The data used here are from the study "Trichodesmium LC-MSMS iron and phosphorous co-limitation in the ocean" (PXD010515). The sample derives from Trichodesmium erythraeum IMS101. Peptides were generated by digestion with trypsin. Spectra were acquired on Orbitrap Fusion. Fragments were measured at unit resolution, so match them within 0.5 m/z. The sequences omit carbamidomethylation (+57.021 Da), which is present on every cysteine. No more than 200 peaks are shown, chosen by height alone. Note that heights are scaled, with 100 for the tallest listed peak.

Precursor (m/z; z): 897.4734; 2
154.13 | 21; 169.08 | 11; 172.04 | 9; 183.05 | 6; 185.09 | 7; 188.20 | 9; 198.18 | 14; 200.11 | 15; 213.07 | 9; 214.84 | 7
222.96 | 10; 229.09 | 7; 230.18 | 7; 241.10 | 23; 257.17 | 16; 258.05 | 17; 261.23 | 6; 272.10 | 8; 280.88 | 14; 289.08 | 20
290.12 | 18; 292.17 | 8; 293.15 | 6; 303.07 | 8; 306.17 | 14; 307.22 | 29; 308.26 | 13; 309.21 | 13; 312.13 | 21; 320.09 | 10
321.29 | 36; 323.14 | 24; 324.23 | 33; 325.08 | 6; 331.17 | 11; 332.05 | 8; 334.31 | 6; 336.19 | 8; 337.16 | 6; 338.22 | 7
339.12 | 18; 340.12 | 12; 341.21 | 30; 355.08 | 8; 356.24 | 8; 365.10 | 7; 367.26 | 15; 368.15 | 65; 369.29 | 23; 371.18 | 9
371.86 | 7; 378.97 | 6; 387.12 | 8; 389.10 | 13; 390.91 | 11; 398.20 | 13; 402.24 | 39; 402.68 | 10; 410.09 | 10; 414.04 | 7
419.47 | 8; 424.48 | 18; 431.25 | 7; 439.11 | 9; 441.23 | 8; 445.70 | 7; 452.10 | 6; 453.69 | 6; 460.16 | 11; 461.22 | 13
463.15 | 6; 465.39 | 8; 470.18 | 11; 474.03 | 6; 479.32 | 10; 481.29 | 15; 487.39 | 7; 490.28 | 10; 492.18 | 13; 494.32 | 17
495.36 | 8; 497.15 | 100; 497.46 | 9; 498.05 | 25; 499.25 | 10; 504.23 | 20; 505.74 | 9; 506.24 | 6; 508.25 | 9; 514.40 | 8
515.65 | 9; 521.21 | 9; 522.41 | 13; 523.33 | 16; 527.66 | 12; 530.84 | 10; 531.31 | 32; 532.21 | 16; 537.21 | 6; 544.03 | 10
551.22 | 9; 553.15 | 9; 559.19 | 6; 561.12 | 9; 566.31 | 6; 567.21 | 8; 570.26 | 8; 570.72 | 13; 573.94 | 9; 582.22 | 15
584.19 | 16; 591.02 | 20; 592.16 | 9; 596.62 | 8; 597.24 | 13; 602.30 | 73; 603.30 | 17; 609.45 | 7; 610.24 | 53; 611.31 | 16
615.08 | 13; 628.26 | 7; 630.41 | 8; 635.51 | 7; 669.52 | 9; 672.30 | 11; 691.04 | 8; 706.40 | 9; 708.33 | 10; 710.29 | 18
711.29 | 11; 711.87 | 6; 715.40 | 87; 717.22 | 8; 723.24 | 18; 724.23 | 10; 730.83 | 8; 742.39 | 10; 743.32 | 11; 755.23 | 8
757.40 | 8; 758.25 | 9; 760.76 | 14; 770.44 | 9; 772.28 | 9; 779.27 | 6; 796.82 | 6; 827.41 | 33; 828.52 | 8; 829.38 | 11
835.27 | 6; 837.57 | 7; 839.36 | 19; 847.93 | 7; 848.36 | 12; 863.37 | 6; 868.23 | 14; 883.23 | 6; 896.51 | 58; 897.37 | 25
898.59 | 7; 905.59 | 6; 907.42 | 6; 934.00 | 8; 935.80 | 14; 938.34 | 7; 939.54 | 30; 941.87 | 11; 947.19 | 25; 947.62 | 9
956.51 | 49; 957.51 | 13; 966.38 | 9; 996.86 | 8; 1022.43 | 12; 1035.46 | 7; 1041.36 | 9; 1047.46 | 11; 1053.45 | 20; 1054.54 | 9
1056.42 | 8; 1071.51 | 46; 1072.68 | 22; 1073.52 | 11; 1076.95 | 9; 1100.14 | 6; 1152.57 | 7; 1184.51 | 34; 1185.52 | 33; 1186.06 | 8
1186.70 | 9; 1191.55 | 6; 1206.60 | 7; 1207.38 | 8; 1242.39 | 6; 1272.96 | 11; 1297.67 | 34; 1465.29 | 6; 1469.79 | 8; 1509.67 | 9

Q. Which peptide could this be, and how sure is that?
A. [Gln->pyro-Glu]-QGAQEILDQILAEINR
Confidence: 0.99

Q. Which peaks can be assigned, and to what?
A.
ion	m/z
b5	497.15
y6	715.40
y5	602.30
b4	368.15
b6	610.24
y8	956.51
y9	1071.51
y3	402.24
y11	1297.67
y10	1184.51
y4	531.31
b4 iso1	369.29
y9 iso1	1072.68
y2	289.08
b7	723.24
y5 iso1	603.30
b6 iso1	611.31
a6	582.22
y8 iso1	957.51
b2	169.08
b7 iso1	724.23
b3-NH3	222.96
b7-NH3	706.40
b9	966.38
y2-NH3	272.10

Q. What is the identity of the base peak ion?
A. You are looking at b5 at m/z 497.15, which corresponds to the first 5 residues (QGAQE), charge 1+.

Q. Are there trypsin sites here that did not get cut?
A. No.

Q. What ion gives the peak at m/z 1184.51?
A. The identity of the m/z 1184.51 peak is y10: the last 10 residues (LDQILAEINR), charge 1+.